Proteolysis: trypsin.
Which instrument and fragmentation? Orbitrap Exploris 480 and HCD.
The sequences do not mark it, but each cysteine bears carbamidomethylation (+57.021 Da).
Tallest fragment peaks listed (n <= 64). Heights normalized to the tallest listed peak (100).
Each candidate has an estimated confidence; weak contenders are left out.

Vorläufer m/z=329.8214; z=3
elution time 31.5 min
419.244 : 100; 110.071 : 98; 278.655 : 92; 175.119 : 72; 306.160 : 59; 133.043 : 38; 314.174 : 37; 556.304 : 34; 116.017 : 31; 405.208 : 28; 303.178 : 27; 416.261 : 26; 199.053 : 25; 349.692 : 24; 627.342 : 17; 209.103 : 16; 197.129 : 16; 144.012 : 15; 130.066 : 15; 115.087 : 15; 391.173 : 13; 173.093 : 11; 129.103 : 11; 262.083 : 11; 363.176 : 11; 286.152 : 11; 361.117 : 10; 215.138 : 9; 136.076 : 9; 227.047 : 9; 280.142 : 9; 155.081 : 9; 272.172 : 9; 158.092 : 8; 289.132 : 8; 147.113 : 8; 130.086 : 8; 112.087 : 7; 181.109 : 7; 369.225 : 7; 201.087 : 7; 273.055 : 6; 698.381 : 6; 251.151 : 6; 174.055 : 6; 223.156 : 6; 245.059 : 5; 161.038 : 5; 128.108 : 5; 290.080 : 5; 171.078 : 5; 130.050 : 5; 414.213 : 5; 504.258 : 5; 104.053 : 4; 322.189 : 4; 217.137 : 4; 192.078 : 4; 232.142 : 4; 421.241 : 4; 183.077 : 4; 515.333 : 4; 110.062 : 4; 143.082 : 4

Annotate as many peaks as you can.
y1 +R at 175.119, y2 +M at 306.160, y3 +L at 419.244, y4 +H at 556.304, y4 2+ at 278.655, y5 +A at 627.342, y5 2+ at 314.174, y6 +A at 698.381, y6 2+ at 349.692, y7 2+ +E at 414.213, b2 +CE at 290.080, b3 +A at 361.117, y1-NH3 at 158.092, y2-NH3 at 289.132, y7-H2O 2+ at 405.208, a1 at 133.043, a2 at 262.083, internal AA-CO at 115.087, internal AA at 143.082, internal EA-CO at 173.093, internal AH-CO at 181.109, internal EA-H2O at 183.077, internal EA at 201.087, internal AH at 209.103, internal HL-CO at 223.156, internal HL at 251.151, internal AAH at 280.142, internal AHL at 322.189, Imm-M at 104.053, Imm-H at 110.071, Imm-R-NH3 at 112.087

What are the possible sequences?
CEAAHLMR
How sure: very strong, 99%

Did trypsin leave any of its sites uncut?
None.

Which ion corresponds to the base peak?
m/z 419.244 corresponds to y3, i.e. the last 3 residues (LMR), charge 1+.

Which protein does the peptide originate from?
Large ribosomal subunit protein eL24 (RpL24, Q5UAR4), residues 36 to 43.

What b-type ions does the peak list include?
b2 and b3.